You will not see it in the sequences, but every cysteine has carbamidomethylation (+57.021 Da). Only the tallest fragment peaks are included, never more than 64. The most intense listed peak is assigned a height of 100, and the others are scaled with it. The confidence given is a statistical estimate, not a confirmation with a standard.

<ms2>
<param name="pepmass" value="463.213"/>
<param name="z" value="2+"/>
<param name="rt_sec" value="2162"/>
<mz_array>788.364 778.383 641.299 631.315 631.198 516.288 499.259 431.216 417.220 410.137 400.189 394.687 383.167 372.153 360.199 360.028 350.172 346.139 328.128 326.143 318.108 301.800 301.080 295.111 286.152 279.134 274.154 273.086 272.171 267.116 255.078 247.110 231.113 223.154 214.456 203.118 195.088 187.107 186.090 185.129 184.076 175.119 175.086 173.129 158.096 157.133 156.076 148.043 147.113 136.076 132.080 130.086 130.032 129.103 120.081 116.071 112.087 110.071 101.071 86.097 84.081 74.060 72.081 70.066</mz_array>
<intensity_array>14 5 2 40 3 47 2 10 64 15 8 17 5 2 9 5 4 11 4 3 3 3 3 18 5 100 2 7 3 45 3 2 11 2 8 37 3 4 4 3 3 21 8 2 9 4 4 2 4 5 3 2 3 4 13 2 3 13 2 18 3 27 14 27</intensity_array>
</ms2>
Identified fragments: {"y1": 175.119, "y3": 360.199, "y4": 417.220, "y5": 516.288, "y6": 631.315, "y7": 778.383, "b2": 295.111, "b3": 410.137, "y2-NH3": 286.152, "y4-NH3": 400.189, "y5-NH3": 499.259, "b2-CH4SO": 231.113, "b3-CH4SO": 346.139, "a2": 267.116, "prec-CH4SO²⁺": 431.216, "imm(V)": 72.081, "imm(Q)": 101.071, "imm(R-NH3)": 112.087, "imm(F)": 120.081}
Possible peptides:
1. M(ox)FDVGGQR [99%]
Modified residues: oxidation on M1; Molecular formula: C38H60N12O13S; Theoretical neutral mass: 924.4124 Da; Precursor neutral mass: 924.411 Da; Order taken from the database: G6-Q7

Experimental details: The study's record names Bos taurus and Mus musculus. Experimental condition: material: retina serial section; section number: 3. The proteins were cleaved with trypsin. Spectra were acquired by HCD fragmentation; the instrument was Q Exactive HF.